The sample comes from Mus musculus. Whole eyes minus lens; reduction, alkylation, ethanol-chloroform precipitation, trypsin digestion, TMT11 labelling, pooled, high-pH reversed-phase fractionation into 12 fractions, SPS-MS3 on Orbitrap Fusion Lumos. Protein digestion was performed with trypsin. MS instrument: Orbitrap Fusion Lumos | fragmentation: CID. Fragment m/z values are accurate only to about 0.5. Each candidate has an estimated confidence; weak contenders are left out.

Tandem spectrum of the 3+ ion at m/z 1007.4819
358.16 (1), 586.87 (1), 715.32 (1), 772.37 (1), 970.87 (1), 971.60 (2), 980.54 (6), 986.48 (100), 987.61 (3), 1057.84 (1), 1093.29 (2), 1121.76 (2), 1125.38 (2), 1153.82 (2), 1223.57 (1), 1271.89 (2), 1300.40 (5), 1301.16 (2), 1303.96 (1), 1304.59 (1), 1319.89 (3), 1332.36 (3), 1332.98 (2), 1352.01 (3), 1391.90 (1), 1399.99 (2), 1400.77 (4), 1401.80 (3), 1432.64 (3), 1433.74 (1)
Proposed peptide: [+229.1629]-QGPSGSSGERGPP[+15.9949]GPM[+15.9949]GPP[+15.9949]GLAGPP[+15.9949]GESGR
Est. probability: 15%
Other contenders: [+229.1629]-QGPSGSSGERGPP[+15.9949]GP[+15.9949]MGPP[+15.9949]GLAGPP[+15.9949]GESGR [5%]; [+229.1629]-QGPSGSSGERGP[+15.9949]P[+15.9949]GPMGPP[+15.9949]GLAGPP[+15.9949]GESGR [5%]; another sequence or form [75%]
What each peak is, taking the likeliest candidate:
1332.36,y29 2+
1352.01,b27 2+